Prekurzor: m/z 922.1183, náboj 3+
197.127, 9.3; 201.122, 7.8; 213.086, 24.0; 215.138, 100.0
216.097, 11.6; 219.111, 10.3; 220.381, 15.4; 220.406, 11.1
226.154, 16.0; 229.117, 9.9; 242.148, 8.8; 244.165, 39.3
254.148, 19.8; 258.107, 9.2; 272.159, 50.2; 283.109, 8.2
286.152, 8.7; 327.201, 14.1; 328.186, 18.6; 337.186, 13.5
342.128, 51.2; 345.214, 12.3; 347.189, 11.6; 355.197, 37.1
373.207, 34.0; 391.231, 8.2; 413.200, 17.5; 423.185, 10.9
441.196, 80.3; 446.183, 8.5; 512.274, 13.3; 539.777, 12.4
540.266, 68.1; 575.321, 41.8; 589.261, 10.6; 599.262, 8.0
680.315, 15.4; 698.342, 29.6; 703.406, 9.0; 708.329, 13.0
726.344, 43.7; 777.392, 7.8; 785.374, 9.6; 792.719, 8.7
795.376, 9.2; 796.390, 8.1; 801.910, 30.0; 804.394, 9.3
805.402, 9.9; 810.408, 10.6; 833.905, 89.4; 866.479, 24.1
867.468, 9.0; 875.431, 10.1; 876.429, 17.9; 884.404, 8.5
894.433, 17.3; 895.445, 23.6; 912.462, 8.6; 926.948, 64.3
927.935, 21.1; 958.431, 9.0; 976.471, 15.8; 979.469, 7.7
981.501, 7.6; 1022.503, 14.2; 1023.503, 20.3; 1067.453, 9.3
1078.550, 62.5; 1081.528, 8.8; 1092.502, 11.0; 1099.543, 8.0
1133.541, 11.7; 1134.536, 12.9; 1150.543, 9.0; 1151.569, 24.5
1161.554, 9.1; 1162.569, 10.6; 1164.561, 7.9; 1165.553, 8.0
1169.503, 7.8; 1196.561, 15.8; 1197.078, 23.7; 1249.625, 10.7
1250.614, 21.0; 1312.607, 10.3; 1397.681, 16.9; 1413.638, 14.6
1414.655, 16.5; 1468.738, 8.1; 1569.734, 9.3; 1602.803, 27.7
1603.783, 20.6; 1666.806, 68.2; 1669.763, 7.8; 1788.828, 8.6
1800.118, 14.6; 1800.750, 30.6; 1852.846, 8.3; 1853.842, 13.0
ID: TLGTPDEVVWPGVTSM[Oxidation]PDYKPSFPK 0.99
PTMs: oxidation on M16
Molecular formula: C127H190N28O39S
Error: -4.9 ppm
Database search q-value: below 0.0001
Measured neutral mass: 2763.333 Da
Order taken from the database: T1-L2, P5-V8, G12-V13, S15-M16, P21-S22, P24-K25
Annotation:
197.13,b2-H2O
201.12,internal VT
213.09,internal PD
215.14,b2
226.15,y2-H2O
229.12,internal EV
244.17,y2
254.15,b3-H2O
272.16,b3
286.15,internal VW
328.19,internal EVV
342.13,internal PDE
345.21,a4
355.20,b4-H2O
373.21,b4
391.23,y3
441.20,internal PDEV
539.78,y9²⁺
540.27,internal PDEVV
575.32,y5
589.26,internal PGVTSM[Oxidation]
698.34,y12-H2O²⁺
703.41,y6
726.34,internal PDEVVW
785.37,y14²⁺
795.38,b8-H2O
801.91,y15-CH4SO²⁺
833.91,y15²⁺
866.48,y7
894.43,b9-H2O
912.46,b9
926.95,y16²⁺
976.47,y17²⁺
981.50,y8
1078.55,y9
1081.53,y19-H2O²⁺
1196.56,y21²⁺
1312.61,y11
1413.64,y12
1569.73,y14
1602.80,y15-CH4SO
1666.81,y15
1852.85,y16
1853.84,y16 13C

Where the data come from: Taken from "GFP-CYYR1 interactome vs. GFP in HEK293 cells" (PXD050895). Derived from Homo sapiens. Sample conditions: strain: HEK293; material: cell lysate; extract: GFP-Trap affinity pull-down. Proteins were subjected to digestion with trypsin. MS instrument: Q Exactive HF-X | fragmentation: HCD.